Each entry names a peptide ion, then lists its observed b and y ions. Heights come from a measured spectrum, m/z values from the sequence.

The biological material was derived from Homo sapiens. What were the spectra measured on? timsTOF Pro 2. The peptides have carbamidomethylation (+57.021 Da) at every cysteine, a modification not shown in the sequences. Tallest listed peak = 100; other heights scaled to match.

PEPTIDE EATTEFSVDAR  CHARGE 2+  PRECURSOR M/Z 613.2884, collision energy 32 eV
    246.156 <46> y2
    361.183 <40> y3
    403.182 <25> b4
    460.251 <14> y4
    532.225 <10> b5
    547.283 <72> y5
    694.352 <100> y6
    823.394 <65> y7
    924.442 <48> y8
    1025.490 <10> y9
    1096.527 <23> y10

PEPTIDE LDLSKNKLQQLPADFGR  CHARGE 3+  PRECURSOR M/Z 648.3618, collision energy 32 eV
    229.118 <7> b2
    331.666 <15> y6²⁺
    342.202 <3> b3
    379.209 <25> y3
    388.208 <35> y7²⁺
    429.234 <10> b4
    456.779 <9> b8²⁺
    494.236 <18> y4
    520.809 <27> b9²⁺
    557.329 <16> b5
    565.273 <15> y5
    572.809 <3> y10²⁺
    584.838 <11> b10²⁺
    636.857 <7> y11²⁺
    662.326 <100> y6
    671.372 <16> b6
    693.878 <15> y12²⁺
    725.425 <3> b13²⁺
    757.926 <10> y13²⁺
    775.410 <28> y7
    782.938 <8> b14²⁺
    799.467 <17> b7
    801.442 <11> y14²⁺
    857.984 <17> y15²⁺
    884.983 <7> b16²⁺
    903.468 <8> y8
    912.551 <7> b8
    915.497 <23> y16²⁺
    1031.527 <11> y9
    1040.610 <3> b9
    1144.611 <13> y10
    1168.668 <14> b10
    1281.753 <3> b11
    1514.844 <8> y13

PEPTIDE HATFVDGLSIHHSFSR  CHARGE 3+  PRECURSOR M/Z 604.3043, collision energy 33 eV
    364.672 <27> b7²⁺
    385.688 <63> y6²⁺
    442.230 <12> y7²⁺
    457.219 <51> b4
    485.746 <28> y8²⁺
    496.251 <49> y4
    556.288 <13> b5
    628.313 <58> y11²⁺
    633.310 <49> y5
    671.315 <41> b6
    677.847 <29> y12²⁺
    728.336 <69> b7
    770.369 <60> y6
    837.423 <100> y15²⁺
    883.453 <30> y7
    928.452 <47> b9
    970.485 <72> y8
    1083.569 <27> y9
    1140.591 <30> y10
    1354.686 <12> y12

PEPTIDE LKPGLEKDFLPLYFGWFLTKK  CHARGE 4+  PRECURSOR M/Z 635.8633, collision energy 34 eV
    376.255 <16> y3
    440.258 <84> y7²⁺
    489.340 <100> y4
    636.408 <31> y5
    766.482 <14> b7
    822.487 <63> y6
    879.509 <41> y7
    1028.578 <91> b9
    1189.641 <43> y9
    1302.724 <17> y10

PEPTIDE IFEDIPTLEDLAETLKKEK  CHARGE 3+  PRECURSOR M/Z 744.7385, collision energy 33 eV
    261.160 <62> b2
    390.202 <62> b3
    505.229 <66> b4
    530.324 <62> y9²⁺
    618.313 <45> b5
    652.359 <11> y11²⁺
    759.425 <69> y13²⁺
    807.951 <100> y14²⁺
    864.493 <45> y15²⁺
    875.520 <13> y7
    922.007 <78> y16²⁺
    929.498 <13> b8
    946.557 <15> y8
    979.030 <60> b17²⁺
    986.528 <79> y17²⁺
    1059.641 <34> y9
    1060.062 <55> y18²⁺
    1174.668 <13> y10

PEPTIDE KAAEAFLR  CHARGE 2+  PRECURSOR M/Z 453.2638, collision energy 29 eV
    271.176 <30> b3
    400.219 <7> b4
    435.271 <16> y3
    506.309 <100> y4
    618.325 <25> b6
    635.351 <19> y5
    706.388 <66> y6
    777.425 <71> y7

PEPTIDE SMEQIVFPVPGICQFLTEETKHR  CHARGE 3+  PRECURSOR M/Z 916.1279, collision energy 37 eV
    348.122 <87> b3
    440.273 <75> y3
    476.181 <43> b4
    589.265 <97> b5
    688.333 <100> b6
    835.402 <70> b7
    858.430 <58> y14²⁺
    956.491 <69> y16²⁺
    1030.025 <18> y17²⁺
    1031.523 <57> b9
    1079.559 <40> y18²⁺
    1136.101 <55> y19²⁺
    1264.652 <55> y21²⁺

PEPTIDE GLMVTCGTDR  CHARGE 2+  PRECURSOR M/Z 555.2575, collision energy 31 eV
    302.153 <17> b3
    448.215 <45> y4
    502.269 <28> b5
    608.246 <100> y5
    709.293 <92> y6
    808.362 <32> y7
    939.402 <79> y8

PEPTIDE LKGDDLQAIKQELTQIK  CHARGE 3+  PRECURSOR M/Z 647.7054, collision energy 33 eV
    242.186 <63> b2
    260.197 <28> y2
    299.208 <41> b3
    388.255 <24> y3
    414.235 <46> b4
    430.248 <100> y7²⁺
    489.303 <51> y4
    529.262 <68> b5
    541.814 <72> b10²⁺
    602.387 <54> y5
    642.346 <14> b6
    650.385 <13> y11²⁺
    706.927 <72> y12²⁺
    731.430 <77> y6
    764.441 <54> y13²⁺
    770.404 <44> b7
    777.430 <11> b14²⁺
    821.954 <46> y14²⁺
    841.441 <11> b8
    841.460 <72> b15²⁺
    850.465 <54> y15²⁺
    898.002 <61> b16²⁺
    914.512 <57> y16²⁺
    954.525 <46> b9
    1082.620 <23> b10
    1100.667 <37> y9
    1171.704 <53> y10
    1553.853 <11> b14